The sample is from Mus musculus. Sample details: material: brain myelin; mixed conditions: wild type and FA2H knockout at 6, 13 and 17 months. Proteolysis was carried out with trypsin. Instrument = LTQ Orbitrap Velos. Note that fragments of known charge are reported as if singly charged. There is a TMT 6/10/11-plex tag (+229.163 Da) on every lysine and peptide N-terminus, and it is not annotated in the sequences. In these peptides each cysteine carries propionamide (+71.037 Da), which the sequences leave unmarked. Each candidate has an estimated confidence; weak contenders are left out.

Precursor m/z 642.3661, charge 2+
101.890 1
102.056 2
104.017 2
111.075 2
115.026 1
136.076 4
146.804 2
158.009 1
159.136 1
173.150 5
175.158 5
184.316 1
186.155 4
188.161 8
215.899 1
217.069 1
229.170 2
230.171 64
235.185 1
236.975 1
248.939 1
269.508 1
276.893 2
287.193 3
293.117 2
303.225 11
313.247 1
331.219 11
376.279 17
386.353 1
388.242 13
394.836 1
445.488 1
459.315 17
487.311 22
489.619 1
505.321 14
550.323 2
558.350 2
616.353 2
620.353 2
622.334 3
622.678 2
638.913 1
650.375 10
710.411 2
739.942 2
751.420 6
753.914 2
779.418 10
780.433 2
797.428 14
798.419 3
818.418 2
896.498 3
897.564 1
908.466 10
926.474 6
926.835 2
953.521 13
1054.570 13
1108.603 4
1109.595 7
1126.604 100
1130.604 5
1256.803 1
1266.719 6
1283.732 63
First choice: TGVYEEK
Conf.: almost certain, 99%
Could also be: -
Modifications: only the fixed ones | Mass error: +0.1 ppm | Explained intensity: 57% | Backbone bonds with an ion: 6 of 6 | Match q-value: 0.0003 | Organism: Mus musculus
Annotation:
102.056: E immonium
136.076: Y immonium
230.171: intact tag
303.225: a1+
331.219: b1+
376.279: y1+
388.242: b2+
459.315: a3+
487.311: b3+
505.321: y2+
616.353: y3-H2O+
650.375: b4+
751.420: a5+
779.418: b5+
797.428: y4+
896.498: y5+
908.466: b6+
953.521: y6+
1283.732: prec+